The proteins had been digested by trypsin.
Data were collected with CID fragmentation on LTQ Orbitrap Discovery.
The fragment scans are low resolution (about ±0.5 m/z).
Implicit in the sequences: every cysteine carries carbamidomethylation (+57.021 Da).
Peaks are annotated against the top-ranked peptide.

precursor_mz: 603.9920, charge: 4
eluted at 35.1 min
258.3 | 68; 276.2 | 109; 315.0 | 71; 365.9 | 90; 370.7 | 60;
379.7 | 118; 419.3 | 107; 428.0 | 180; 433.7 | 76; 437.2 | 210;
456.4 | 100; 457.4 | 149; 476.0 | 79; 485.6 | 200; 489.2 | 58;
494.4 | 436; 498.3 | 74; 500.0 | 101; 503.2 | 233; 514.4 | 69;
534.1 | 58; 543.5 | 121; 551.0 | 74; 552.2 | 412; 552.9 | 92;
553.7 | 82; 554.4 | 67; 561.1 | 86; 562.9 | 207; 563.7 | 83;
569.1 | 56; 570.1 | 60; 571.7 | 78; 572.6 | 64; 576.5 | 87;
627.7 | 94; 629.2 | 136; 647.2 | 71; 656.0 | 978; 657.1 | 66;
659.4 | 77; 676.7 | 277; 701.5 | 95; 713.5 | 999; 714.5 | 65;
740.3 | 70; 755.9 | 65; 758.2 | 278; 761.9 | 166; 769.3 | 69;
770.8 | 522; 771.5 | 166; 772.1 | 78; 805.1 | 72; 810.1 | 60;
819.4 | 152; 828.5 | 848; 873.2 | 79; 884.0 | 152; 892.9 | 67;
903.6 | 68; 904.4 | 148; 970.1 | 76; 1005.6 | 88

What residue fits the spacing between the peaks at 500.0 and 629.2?
The spacing of 129.2 matches glutamate (E), whose residue mass is 129.0.

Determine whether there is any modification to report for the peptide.
No.

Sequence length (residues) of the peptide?
20 residues in total.

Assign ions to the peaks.
y2 = 276.2, b5++ = 315.0, b6++ = 379.7, y7++ = 433.7, b7++ = 437.2, b8++ = 494.4, y8++ = 498.3, b4 = 500.0, y4-H2O = 534.1, y4 = 552.2, y9++ = 562.9, y10++ = 627.7, b5 = 629.2, y11++ = 656.0, y12++ = 713.5, b6 = 758.2, y13-H2O++ = 761.9, y13++ = 770.8, y14-H2O++ = 819.4, y14++ = 828.5, b7 = 873.2, y15-H2O++ = 884.0, y15++ = 892.9

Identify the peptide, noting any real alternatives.
SCHDEEDDDGEEEVKSFEEK
Confidence: 99%

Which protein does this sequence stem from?
Ryanodine receptor 2 (Ryr2, E9Q401), residues 3697 to 3716.

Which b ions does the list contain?
b4, b5, b6, b7 and b8.